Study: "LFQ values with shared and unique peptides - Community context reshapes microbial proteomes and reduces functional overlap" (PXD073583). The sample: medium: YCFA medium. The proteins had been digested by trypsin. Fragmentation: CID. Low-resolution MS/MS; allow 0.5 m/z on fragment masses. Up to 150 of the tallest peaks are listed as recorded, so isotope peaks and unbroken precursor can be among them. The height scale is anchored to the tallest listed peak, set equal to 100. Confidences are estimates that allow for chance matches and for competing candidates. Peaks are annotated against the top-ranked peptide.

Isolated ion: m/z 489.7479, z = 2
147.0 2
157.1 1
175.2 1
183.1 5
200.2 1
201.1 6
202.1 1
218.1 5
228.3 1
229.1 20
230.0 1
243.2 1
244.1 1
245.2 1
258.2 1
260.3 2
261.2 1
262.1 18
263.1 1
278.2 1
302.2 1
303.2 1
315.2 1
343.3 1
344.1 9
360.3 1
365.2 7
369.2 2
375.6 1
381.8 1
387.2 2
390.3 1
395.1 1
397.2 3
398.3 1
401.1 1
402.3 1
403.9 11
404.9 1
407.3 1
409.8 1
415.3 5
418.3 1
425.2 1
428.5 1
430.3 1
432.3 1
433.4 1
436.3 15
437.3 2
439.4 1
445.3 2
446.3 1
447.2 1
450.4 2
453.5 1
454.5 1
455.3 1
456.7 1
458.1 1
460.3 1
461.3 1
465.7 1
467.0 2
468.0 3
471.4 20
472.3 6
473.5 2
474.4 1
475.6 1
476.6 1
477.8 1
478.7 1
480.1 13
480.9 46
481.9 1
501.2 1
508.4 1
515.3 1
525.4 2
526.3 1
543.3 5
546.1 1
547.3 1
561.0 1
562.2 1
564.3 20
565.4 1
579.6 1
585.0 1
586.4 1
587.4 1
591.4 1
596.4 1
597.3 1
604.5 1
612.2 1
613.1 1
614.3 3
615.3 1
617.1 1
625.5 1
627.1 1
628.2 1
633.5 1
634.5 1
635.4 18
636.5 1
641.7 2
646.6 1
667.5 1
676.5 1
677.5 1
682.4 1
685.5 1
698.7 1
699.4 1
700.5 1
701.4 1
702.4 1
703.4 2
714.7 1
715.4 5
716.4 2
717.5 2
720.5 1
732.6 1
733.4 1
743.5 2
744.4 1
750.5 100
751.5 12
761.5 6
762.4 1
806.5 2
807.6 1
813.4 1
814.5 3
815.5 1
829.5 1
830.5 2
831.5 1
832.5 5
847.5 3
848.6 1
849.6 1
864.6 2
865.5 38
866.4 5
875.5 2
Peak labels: 218.1 y2, 229.1 b2, 344.1 b3, 365.2 y3, 387.2 a4, 397.2 b4-H2O, 398.3 b4-H2O+i, 415.3 b4, 436.3 y4, 437.3 y4+i, 480.9 p-H2O(2+), 543.3 b5, 564.3 y5, 565.4 y5+i, 614.3 b6, 615.3 b6+i, 635.4 y6, 636.5 y6+i, 743.5 b7-H2O, 750.5 y7, 751.5 y7+i, 761.5 b7, 762.4 b7+i, 814.5 b8-H2O, 815.5 b8-H2O+i, 832.5 b8, 847.5 y8-H2O, 848.6 y8-H2O+i, 865.5 y8, 866.4 y8+i
Proposed peptide: IDDAQAFAK, 99%
Chemical formula: C43H67N11O15 | Monoisotopic mass: 977.4818 Da | Mass error: -0.6 ppm | Intensity explained: 62% | Bonds covered: 8 of 8 | Source protein: Glycerophosphoryl diester phosphodiesterase (SAMN02745229_02764, A0A1M5ZW82) | Protein positions: 35-43 | Measured neutral mass: 977.481 Da | Residues whose order the peaks leave open: none